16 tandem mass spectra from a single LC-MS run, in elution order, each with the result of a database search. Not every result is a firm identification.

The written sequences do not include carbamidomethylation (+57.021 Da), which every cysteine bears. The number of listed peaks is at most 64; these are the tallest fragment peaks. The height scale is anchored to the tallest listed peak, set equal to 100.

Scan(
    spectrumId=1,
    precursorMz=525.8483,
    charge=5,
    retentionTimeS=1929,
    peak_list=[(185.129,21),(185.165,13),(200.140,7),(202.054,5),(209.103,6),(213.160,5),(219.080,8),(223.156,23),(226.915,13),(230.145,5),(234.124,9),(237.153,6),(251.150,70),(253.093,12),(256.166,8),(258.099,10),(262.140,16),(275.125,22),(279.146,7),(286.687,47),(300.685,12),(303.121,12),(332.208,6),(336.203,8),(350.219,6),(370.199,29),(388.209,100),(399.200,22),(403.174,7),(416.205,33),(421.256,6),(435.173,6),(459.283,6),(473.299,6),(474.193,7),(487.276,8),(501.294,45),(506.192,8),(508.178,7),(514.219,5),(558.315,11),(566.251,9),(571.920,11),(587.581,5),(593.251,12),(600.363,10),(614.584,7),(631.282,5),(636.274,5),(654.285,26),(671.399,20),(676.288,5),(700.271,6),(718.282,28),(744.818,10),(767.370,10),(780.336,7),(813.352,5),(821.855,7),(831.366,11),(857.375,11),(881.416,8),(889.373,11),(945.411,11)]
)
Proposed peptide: IHHLVAIAM(+31.99)AHEMGHNLGM(+15.99)DHDK, probability 0.45; IHHLVAIAMAHEM(+31.99)GHNLGM(+15.99)DHDK, probability 0.40; another sequence or form, probability 0.15
Same sequence; the site is what is uncertain.
Ion assignments (first sequence): 388.209 is b3+ | 251.150 is b2+ | 501.294 is b4+ | 370.199 is b3-H2O+ | 718.282 is y6+ | 654.285 is y6-CH4SO+ | 223.156 is a2+ | 399.200 is y3+ | 275.125 is int HH | 185.129 is int AI | 671.399 is b6+ | 262.140 is y2+ | 185.165 is int LV-CO | 253.093 is int DH | 300.685 is b5++ | 831.366 is y7+ | 945.411 is y8+ | 600.363 is b5+ | 767.370 is y7-CH4SO+ | 256.166 is int AIA | 881.416 is y8-CH4SO+ | 487.276 is int HHLV | 336.203 is b6++ | 614.584 is y16+++ | 473.299 is a4+ | 350.219 is int HLV | 421.256 is int HLVA | 700.271 is y6-H2O+ | 209.103 is int AH | 813.352 is y7-H2O+ | 213.160 is int LV

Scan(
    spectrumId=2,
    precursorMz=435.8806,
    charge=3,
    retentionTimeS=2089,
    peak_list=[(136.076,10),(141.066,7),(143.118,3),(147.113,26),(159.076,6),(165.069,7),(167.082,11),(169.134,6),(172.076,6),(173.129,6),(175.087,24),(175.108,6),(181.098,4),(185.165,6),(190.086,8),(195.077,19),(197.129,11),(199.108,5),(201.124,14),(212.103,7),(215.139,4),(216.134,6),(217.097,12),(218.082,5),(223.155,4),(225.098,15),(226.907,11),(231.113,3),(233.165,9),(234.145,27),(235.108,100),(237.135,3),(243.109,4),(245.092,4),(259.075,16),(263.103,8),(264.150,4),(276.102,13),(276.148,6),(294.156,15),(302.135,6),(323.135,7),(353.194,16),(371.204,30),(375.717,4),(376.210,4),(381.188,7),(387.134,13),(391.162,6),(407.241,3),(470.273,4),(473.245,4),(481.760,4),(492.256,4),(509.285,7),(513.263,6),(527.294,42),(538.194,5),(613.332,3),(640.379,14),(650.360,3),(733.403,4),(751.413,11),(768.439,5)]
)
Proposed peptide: N(+0.98)FQM(+15.99)QLGVHSK, probability 0.90; NFQ(+0.98)M(+15.99)QLGVHSK, probability 0.05
Same sequence; the site is what is uncertain.
Matched intensity: 57%
Backbone bonds with an ion: 9 of 10
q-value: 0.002
Ion assignments (first sequence): 235.108 is a2+ | 527.294 is y5+ | 371.204 is y3+ | 234.145 is y2+ | 147.113 is y1+ | 353.194 is y3-H2O+ | 225.098 is int HS | 294.156 is int GVH | 640.379 is y6+ | 276.102 is int QM(+15.99) | 751.413 is y7-NH3+ | 263.103 is b2+ | 509.285 is y5-H2O+ | 381.188 is int GVHS | 513.263 is y9-H2O++ | 391.162 is b3+ | 216.134 is y2-H2O+ | 538.194 is b4+ | 768.439 is y7+ | 264.150 is y5++ | 376.210 is y7-NH3++ | 470.273 is y4+ | 375.717 is y7-H2O++ | 245.092 is b2-H2O+ | 407.241 is int LGVH | 237.135 is int VH

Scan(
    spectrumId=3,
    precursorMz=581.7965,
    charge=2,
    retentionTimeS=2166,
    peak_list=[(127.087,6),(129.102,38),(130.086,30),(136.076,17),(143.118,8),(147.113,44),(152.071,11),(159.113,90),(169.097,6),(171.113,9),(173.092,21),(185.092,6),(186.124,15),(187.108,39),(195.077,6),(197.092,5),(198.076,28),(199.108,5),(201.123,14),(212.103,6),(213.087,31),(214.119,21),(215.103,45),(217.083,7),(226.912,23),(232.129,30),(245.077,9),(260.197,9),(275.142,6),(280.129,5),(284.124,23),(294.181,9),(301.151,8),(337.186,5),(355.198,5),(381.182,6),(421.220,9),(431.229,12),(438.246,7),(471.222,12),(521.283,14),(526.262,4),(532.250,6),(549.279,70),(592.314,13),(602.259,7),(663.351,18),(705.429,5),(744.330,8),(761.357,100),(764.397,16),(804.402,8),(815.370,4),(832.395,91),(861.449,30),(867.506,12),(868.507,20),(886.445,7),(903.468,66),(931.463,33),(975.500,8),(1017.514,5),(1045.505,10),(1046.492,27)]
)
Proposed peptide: SVNPTASNMLK isolated at M+1, probability 0.85; another sequence or form, probability 0.15
Matched intensity: 32%
Backbone bonds with an ion: 7 of 10
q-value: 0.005
Ion assignments: 159.113 is a2+ | 147.113 is y1+ | 187.108 is b2+ | 129.102 is y1-H2O+ | 130.086 is y1-NH3+ | 861.449 is y8+ | 284.124 is b3-NH3+ | 663.351 is y6+ | 764.397 is y7+ | 592.314 is y5+ | 471.222 is int PTASN | 431.229 is y8++ | 260.197 is y2+ | 301.151 is b3+ | 975.500 is y9+ | 602.259 is int PTASNM | 169.097 is b2-H2O+

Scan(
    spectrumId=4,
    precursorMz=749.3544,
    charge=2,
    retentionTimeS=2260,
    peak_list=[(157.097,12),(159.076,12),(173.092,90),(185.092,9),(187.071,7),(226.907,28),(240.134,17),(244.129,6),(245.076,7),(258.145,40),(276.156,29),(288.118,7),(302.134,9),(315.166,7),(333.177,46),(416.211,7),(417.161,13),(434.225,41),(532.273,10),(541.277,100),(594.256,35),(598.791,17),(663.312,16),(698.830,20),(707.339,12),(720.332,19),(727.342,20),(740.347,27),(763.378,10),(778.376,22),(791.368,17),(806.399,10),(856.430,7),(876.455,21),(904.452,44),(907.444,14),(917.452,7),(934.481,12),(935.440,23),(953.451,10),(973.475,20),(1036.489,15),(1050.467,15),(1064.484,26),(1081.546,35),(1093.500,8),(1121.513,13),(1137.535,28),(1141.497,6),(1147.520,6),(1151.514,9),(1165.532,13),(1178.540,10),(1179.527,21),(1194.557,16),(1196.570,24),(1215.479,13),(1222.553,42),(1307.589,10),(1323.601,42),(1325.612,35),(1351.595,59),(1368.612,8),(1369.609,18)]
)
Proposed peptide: TAEN(+0.98)FRALCTGEK, probability 0.99
Matched intensity: 77%
Backbone bonds with an ion: 12 of 12
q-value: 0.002
Ion assignments: 541.277 is y9++ | 173.092 is b2+ | 1351.595 is b12+ | 333.177 is y3+ | 904.452 is b8+ | 1222.553 is b11+ | 1323.601 is a12+ | 434.225 is y4+ | 258.145 is y2-H2O+ | 1325.612 is y11+ | 1081.546 is y9+ | 594.256 is y5+ | 276.156 is y2+ | 1137.535 is a10+ | 740.347 is precursor-H2O++ | 1064.484 is b9+ | 1196.570 is y10+ | 778.376 is y7+ | 876.455 is a8+ | 698.830 is y12++ | 720.332 is b6+ | 598.791 is y10++ | 791.368 is b7+ | 1194.557 is a11+ | 663.312 is y11++ | 1036.489 is a9+ | 1165.532 is b10+ | 417.161 is b4+ | 934.481 is y8+ | 159.076 is int TG | 707.339 is y6+ | 763.378 is a7+ | 532.273 is y9-H2O++ | 302.134 is b3+ | 416.211 is y4-H2O+ | 917.452 is y8-NH3+ | 288.118 is int TGE | 187.071 is int GE | 245.076 is int EN(+0.98) | 315.166 is y3-H2O+ | 1147.520 is b10-H2O+

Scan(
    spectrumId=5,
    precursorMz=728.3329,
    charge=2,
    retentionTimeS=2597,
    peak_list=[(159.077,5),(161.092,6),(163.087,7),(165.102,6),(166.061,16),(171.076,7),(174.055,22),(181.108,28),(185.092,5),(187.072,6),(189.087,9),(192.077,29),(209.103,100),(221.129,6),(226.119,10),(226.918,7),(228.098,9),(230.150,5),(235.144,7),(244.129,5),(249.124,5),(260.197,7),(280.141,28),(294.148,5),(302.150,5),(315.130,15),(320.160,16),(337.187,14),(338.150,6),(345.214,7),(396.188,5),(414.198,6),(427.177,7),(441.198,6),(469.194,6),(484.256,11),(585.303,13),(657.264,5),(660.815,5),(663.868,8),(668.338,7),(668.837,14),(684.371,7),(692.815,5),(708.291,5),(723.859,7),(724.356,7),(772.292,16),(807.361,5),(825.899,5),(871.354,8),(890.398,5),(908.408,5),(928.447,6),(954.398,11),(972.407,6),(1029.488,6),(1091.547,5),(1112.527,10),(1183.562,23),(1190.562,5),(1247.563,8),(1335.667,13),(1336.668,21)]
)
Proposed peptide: AHTMTDDVTFW(+3.99)K, probability 0.85; another sequence or form, probability 0.15
Matched intensity: 37%
Backbone bonds with an ion: 7 of 11
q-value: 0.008
Ion assignments: 209.103 is b2+ | 181.108 is a2+ | 320.160 is y2-NH3+ | 772.292 is b7+ | 337.187 is y2+ | 585.303 is y4+ | 954.398 is b9-H2O+ | 484.256 is y3+ | 1247.563 is y10+ | 871.354 is b8+ | 684.371 is y5+ | 427.177 is b8-H2O++ | 972.407 is b9+ | 692.815 is y11++ | 657.264 is b6+

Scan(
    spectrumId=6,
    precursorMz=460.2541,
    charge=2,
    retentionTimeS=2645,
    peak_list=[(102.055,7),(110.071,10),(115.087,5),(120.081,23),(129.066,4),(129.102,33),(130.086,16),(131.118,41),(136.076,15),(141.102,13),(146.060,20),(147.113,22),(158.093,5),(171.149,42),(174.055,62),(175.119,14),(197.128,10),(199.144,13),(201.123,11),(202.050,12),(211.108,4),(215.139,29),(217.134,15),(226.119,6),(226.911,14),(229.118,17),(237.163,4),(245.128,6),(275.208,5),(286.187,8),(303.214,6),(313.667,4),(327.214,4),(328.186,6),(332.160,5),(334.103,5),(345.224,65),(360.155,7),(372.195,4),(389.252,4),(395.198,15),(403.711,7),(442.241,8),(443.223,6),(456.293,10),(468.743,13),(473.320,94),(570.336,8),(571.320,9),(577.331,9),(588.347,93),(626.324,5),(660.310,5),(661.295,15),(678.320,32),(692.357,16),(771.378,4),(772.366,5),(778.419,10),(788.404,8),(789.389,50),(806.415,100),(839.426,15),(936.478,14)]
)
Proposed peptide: LW(+31.99)DGIRK, probability 0.55; W(+31.99)LDGIRK, probability 0.15; another sequence or form, probability 0.30
The peaks leave doubt about the order of one residue pair.
Ion assignments (first sequence): 806.415 is y6+ | 473.320 is y4+ | 588.347 is y5+ | 789.389 is y6-NH3+ | 129.102 is y1-H2O+ | 147.113 is y1+ | 130.086 is y1-NH3+ | 395.198 is y6-NH3++ | 456.293 is y4-NH3+ | 571.320 is y5-NH3+ | 788.404 is y6-H2O+ | 286.187 is y2-NH3+ | 442.241 is int DGIR | 570.336 is y5-H2O+ | 403.711 is y6++ | 303.214 is y2+ | 332.160 is b2+ | 237.163 is y4++ | 327.214 is int GIR

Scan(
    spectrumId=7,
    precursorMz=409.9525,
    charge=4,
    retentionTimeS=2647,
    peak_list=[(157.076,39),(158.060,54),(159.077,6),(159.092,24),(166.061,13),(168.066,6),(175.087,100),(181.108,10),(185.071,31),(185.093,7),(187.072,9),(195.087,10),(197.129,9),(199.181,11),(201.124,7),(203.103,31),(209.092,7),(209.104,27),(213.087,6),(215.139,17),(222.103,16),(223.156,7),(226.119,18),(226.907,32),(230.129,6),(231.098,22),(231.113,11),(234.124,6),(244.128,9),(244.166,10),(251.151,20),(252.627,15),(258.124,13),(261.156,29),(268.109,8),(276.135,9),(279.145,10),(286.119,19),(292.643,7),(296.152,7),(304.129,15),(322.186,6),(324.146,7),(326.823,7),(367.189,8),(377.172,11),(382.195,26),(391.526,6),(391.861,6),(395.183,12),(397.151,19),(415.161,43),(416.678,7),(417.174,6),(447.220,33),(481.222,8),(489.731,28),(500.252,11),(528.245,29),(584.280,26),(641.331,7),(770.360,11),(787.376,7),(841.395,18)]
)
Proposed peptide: W(+15.99)TEIIHAWHGENK, probability 0.75; another sequence or form, probability 0.25
Ion assignments: 175.087 is a1+ | 415.161 is b3-H2O+ | 447.220 is y4+ | 203.103 is int TE-CO | 528.245 is b4-H2O+ | 261.156 is y2+ | 489.731 is y8++ | 209.104 is int HA | 584.280 is y5+ | 159.092 is W immonium | 231.098 is int TE | 251.151 is int IH | 286.119 is b2-H2O+ | 841.395 is y7+ | 304.129 is b2+ | 258.124 is int AW | 395.183 is int HAW | 770.360 is y6+ | 377.172 is y6-NH3++ | 181.108 is int HA-CO | 195.087 is int HG | 244.128 is y2-NH3+ | 187.072 is int GE | 276.135 is a2+ | 481.222 is y8-NH3++ | 292.643 is y5++ | 223.156 is int IH-CO | 296.152 is int WH-CO | 326.823 is y8+++ | 641.331 is b5-H2O+ | 324.146 is int WH | 213.087 is int TE-H2O | 230.129 is int AW-CO | 322.186 is int IHA | 159.077 is int GE-CO

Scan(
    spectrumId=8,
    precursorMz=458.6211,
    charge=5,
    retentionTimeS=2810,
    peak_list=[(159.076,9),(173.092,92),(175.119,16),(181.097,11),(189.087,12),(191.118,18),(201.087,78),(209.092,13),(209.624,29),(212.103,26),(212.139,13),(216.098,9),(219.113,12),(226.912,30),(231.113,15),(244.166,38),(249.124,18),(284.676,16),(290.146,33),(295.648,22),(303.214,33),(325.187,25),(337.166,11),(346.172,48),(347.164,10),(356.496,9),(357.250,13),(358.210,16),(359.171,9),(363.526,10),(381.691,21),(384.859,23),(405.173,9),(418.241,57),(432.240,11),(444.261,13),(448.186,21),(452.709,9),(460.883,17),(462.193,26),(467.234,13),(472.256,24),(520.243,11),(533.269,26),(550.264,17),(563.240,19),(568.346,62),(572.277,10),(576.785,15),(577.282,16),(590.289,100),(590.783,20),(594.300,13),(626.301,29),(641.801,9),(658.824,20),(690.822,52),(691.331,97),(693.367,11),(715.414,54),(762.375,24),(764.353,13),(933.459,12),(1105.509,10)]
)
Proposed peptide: unidentified

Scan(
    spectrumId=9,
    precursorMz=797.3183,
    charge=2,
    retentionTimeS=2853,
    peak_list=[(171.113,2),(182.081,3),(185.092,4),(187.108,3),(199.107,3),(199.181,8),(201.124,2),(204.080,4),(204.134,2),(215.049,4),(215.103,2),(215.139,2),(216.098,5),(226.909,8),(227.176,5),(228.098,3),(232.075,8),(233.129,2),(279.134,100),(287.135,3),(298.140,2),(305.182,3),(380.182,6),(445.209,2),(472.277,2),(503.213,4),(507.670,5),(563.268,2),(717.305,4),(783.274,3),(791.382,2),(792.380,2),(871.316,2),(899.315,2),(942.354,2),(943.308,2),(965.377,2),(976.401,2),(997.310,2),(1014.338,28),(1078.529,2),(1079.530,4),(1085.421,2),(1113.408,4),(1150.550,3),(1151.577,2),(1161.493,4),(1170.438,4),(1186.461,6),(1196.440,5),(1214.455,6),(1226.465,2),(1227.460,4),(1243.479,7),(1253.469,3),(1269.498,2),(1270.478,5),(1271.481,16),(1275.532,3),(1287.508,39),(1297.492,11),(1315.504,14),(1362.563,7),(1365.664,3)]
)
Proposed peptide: ACSNGQCVDVTTPY and a sodium ion in place of a proton (+21.982 Da), position not fixed by the fragments, probability 0.90
Ion assignments: 279.134 is y2+ | 1287.508 is a12+ | 1014.338 is b9+ | 1315.504 is b12+ | 1297.492 is b12-H2O+ | 232.075 is b2+ | 1362.563 is y12+ | 380.182 is y3+ | 1214.455 is b11+ | 1186.461 is a11+ | 1196.440 is b11-H2O+ | 1113.408 is b10+ | 1161.493 is y10+ | 204.080 is a2+ | 717.305 is y6+ | 1275.532 is y11+ | 182.081 is y1+ | 199.107 is int TP | 171.113 is int TP-CO | 997.310 is b9-NH3+ | 976.401 is y8+ | 201.124 is int VT

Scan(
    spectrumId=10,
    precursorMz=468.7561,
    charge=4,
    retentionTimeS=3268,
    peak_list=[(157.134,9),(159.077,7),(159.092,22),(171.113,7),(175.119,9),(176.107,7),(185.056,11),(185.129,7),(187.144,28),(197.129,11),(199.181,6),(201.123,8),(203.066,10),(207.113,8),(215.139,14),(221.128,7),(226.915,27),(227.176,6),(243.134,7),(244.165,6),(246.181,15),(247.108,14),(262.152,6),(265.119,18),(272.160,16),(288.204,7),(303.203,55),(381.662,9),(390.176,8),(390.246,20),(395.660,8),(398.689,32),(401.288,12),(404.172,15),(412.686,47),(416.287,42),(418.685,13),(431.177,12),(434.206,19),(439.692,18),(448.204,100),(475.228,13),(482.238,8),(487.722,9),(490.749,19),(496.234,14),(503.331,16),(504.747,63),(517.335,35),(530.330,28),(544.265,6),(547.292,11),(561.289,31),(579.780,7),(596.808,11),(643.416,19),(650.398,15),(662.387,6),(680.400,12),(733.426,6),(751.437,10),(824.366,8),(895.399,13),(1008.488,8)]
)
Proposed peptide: N(+0.98)GQTREHALLAYTLGVK, probability 0.90; NGQ(+0.98)TREHALLAYTLGVK, probability 0.10
Same sequence; the site is what is uncertain.
Matched intensity: 60%
Backbone bonds with an ion: 9 of 16
Ion assignments (first sequence): 448.204 is b8++ | 504.747 is b9++ | 303.203 is y3+ | 412.686 is b7++ | 416.287 is y4+ | 517.335 is y5+ | 561.289 is b10++ | 187.144 is int TL-CO | 439.692 is b8-NH3++ | 265.119 is int YT | 272.160 is int TLG | 404.172 is b7-NH3++ | 246.181 is y2+ | 215.139 is int TL | 496.234 is b9-NH3++ | 247.108 is int YT-H2O | 895.399 is b8+ | 680.400 is y6+ | 596.808 is b11++ | 197.129 is int TL-H2O | 751.437 is y7+ | 157.134 is int AL-CO | 1008.488 is b9+ | 824.366 is b7+ | 171.113 is int LG | 185.129 is int AL | 199.181 is int LL-CO | 733.426 is y7-H2O+ | 227.176 is int LL | 662.387 is y6-H2O+

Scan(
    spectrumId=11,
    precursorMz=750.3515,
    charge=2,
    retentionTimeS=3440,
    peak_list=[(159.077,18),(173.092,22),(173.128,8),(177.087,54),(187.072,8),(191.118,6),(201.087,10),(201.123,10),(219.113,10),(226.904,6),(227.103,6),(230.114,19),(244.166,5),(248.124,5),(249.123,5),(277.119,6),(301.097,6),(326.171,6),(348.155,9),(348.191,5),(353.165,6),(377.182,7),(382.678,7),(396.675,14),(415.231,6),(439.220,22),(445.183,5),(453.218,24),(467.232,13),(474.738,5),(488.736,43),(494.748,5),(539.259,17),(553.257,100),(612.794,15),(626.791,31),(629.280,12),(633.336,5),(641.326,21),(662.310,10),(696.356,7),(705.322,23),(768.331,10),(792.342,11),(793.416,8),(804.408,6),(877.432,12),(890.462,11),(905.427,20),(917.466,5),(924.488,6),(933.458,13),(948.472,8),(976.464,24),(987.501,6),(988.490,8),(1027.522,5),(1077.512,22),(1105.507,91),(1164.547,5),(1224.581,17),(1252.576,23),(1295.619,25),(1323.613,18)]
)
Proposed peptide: GDYHRYLAEFATG, probability 0.99
Matched intensity: 70%
Backbone bonds with an ion: 8 of 12
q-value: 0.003
Ion assignments: 553.257 is b9++ | 1105.507 is b9+ | 177.087 is y2+ | 488.736 is b8++ | 626.791 is b10++ | 1295.619 is a11+ | 453.218 is b7++ | 976.464 is b8+ | 1252.576 is b10+ | 1077.512 is a9+ | 173.092 is int AT | 905.427 is b7+ | 230.114 is y3-H2O+ | 159.077 is y2-H2O+ | 1323.613 is b11+ | 1224.581 is a10+ | 396.675 is b6++ | 629.280 is b5+ | 877.432 is a7+ | 792.342 is b6+ | 662.310 is b11++ | 201.087 is int AE | 219.113 is int FA | 348.155 is int AEF | 948.472 is a8+ | 377.182 is y4-H2O+ | 277.119 is int EF | 191.118 is int FA-CO | 1027.522 is y9+ | 249.123 is int EF-CO | 248.124 is y3+ | 348.191 is int YLA

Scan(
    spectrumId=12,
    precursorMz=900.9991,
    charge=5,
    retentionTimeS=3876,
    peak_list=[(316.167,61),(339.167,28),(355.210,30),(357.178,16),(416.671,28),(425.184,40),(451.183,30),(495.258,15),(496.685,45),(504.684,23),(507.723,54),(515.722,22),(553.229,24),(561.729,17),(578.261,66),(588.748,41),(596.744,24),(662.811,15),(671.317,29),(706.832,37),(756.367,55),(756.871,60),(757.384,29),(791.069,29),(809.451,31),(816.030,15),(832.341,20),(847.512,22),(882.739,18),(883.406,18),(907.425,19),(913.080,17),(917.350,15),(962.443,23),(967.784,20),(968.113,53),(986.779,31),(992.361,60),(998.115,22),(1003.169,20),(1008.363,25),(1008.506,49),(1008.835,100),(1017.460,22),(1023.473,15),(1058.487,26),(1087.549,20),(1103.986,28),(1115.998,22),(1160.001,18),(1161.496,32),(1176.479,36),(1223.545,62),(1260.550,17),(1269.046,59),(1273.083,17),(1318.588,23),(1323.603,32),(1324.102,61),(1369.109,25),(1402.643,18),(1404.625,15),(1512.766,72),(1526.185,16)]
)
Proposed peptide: CPIM(+31.99)ADQCIALFGPSATVSQDACFQFNREGNHYGYCRK, probability 0.35; another sequence or form, probability 0.65
Ion assignments: 1269.046 is y20++ | 1161.496 is y18++ | 1103.986 is y17++ | 1369.109 is y22++ | 1008.363 is b8+ | 1318.588 is y21++ | 998.115 is y25+++ | 913.080 is y22+++ | 1260.550 is y20-NH3++ | 1404.625 is y23++

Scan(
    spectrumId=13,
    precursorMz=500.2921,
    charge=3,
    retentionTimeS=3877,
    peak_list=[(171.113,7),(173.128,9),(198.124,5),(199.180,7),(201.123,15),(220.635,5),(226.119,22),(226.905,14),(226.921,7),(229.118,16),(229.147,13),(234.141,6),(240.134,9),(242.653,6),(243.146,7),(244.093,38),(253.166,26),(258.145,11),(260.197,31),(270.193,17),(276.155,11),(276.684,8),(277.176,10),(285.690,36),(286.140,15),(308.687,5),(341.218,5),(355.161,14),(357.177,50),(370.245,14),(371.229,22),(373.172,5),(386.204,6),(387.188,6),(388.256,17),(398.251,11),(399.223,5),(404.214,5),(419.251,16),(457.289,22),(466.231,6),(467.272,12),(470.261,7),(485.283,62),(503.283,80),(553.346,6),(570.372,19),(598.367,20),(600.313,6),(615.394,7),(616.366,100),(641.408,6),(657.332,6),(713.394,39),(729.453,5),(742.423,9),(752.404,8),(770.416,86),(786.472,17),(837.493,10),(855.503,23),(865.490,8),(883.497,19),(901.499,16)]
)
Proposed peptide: LRQSLDGLLN(+0.98)QLK, probability 0.98
Matched intensity: 77%
Backbone bonds with an ion: 10 of 12
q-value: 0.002
Ion assignments: 616.366 is y5+ | 770.416 is b7+ | 503.283 is y4+ | 485.283 is b4+ | 357.177 is int LN(+0.98)Q | 713.394 is b6+ | 244.093 is int N(+0.98)Q | 260.197 is y2+ | 253.166 is b2-NH3+ | 855.503 is a8+ | 371.229 is y3-NH3+ | 457.289 is a4+ | 598.367 is b5+ | 570.372 is a5+ | 883.497 is b8+ | 388.256 is y3+ | 786.472 is y7+ | 270.193 is b2+ | 901.499 is y8+ | 229.118 is int LD | 201.123 is int SL | 286.140 is int LDG | 370.245 is y3-H2O+ | 467.272 is b4-H2O+ | 398.251 is b3+ | 173.128 is int SL-CO | 742.423 is a7+ | 865.490 is b8-H2O+ | 752.404 is b7-H2O+ | 243.146 is b4++ | 470.261 is int LLN(+0.98)Q | 171.113 is int GL | 234.141 is b4-H2O++ | 399.223 is int LDGL | 308.687 is y5++ | 373.172 is int SLDG | 729.453 is y6+

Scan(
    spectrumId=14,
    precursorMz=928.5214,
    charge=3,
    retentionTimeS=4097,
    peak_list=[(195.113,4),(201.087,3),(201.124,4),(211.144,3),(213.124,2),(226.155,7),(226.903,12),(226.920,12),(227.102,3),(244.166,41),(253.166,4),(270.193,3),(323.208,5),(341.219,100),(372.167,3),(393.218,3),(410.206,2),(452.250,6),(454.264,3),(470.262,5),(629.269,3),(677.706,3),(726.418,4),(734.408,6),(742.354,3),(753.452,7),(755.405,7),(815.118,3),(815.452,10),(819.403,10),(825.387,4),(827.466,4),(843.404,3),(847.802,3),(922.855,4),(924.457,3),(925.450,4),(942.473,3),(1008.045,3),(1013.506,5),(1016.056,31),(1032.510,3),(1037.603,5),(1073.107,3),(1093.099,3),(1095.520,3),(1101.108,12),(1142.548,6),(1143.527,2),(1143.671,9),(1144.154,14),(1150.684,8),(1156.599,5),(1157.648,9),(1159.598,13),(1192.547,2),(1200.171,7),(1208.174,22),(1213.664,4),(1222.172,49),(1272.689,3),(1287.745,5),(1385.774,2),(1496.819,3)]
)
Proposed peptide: LREVVETPLLHPERFVN(+0.98)LGIEPPK, probability 0.85; another sequence or form, probability 0.15
Matched intensity: 59%
Backbone bonds with an ion: 11 of 23
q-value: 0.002
Ion assignments: 341.219 is y3+ | 1222.172 is b21++ | 244.166 is y2+ | 1016.056 is b17++ | 1101.108 is b19++ | 1157.648 is b20++ | 1150.684 is b10+ | 226.155 is y2-H2O+ | 753.452 is y7+ | 452.250 is y4-H2O+ | 323.208 is y3-H2O+ | 470.262 is y4+ | 1287.745 is b11+ | 1037.603 is b9+ | 1213.664 is b21-NH3++ | 827.466 is b7+ | 726.418 is b6+ | 253.166 is b2-NH3+ | 195.113 is int PP | 1496.819 is y13+ | 270.193 is b2+ | 211.144 is int PL | 227.102 is int PE

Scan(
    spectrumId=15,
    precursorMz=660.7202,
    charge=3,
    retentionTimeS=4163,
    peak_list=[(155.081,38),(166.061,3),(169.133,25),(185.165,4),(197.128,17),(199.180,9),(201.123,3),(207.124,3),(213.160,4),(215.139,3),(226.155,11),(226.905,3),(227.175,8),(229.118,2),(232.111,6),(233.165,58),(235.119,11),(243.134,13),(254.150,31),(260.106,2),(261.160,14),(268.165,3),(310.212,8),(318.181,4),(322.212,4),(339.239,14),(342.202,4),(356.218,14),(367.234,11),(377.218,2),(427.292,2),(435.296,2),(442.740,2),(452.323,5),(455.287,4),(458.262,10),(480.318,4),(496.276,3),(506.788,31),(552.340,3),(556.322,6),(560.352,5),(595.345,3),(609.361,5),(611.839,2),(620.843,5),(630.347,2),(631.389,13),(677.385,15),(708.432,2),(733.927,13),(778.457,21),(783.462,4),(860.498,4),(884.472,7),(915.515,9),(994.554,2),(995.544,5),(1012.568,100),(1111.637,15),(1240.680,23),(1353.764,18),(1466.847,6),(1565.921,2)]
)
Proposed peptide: unknown

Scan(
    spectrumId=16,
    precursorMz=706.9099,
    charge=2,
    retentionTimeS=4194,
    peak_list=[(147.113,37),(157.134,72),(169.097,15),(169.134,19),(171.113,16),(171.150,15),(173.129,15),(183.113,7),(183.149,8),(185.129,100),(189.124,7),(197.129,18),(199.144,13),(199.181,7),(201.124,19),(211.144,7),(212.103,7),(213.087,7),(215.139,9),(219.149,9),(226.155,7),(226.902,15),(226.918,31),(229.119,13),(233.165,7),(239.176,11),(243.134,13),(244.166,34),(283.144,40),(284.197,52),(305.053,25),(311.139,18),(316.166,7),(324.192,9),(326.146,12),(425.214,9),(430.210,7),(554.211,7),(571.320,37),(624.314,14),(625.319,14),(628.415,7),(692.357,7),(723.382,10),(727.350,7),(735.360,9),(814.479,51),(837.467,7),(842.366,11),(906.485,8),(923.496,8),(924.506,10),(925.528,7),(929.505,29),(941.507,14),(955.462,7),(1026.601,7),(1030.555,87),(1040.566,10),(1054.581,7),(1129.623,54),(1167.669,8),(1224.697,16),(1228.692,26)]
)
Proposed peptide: AIVVTDGERILGLG, probability 0.99
Matched intensity: 53%
Backbone bonds with an ion: 10 of 13
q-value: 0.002
Ion assignments: 185.129 is b2+ | 1030.555 is y10+ | 157.134 is a2+ | 1129.623 is y11+ | 284.197 is b3+ | 814.479 is y8+ | 929.505 is y9+ | 1228.692 is y12+ | 201.124 is int VT | 171.113 is y2-H2O+ | 1224.697 is b12+ | 173.129 is int VT-CO | 171.150 is int VV-CO | 941.507 is b9+ | 199.144 is int VV | 923.496 is b9-H2O+ | 1167.669 is b11+ | 1026.601 is a10+ | 183.113 is int VT-H2O | 628.415 is y6+ | 189.124 is y2+ | 1054.581 is b10+

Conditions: enzyme=trypsin. Spectra were acquired by HCD fragmentation; the instrument was Orbitrap Exploris 480.